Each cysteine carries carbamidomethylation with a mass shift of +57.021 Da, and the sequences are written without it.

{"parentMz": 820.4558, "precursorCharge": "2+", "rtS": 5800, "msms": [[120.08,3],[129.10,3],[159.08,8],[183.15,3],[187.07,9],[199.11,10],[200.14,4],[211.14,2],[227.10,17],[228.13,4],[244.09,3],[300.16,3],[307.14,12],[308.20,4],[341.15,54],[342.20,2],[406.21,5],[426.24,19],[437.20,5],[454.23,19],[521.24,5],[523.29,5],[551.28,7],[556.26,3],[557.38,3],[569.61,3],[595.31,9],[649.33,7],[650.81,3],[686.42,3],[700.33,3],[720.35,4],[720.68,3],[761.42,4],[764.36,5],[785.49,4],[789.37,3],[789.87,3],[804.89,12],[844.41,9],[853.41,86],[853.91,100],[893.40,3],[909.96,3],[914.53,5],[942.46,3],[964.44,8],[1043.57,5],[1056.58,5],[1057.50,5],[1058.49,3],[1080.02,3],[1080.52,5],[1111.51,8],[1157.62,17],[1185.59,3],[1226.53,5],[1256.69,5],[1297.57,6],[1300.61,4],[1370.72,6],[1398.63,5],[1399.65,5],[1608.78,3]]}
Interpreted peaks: y5 = 557.38, y6 = 686.42, y7 = 785.49, y8 = 914.53, y9 = 1043.57, y10 = 1157.62, y11 = 1256.69, y12 = 1370.72, a2 = 129.10
Candidate: GVINVNEEVEIVGIR
Reliability: probable
Chemical formula: C71H122N20O24 | Mass error: +1.8 ppm | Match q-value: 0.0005 | Source protein: Elongation factor Tu (tuf, P9WNN1) | Location: 236-250 | Protein's organism: Mycobacterium tuberculosis | Measured neutral mass: 1638.897 Da

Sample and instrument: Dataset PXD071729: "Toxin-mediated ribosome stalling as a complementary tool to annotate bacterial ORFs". The sample comes from Mycobacterium tuberculosis H37Rv. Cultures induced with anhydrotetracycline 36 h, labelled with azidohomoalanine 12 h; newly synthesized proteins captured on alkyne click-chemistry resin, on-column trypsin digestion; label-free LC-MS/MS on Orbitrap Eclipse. The proteins were cleaved with trypsin. The data come from Orbitrap Eclipse.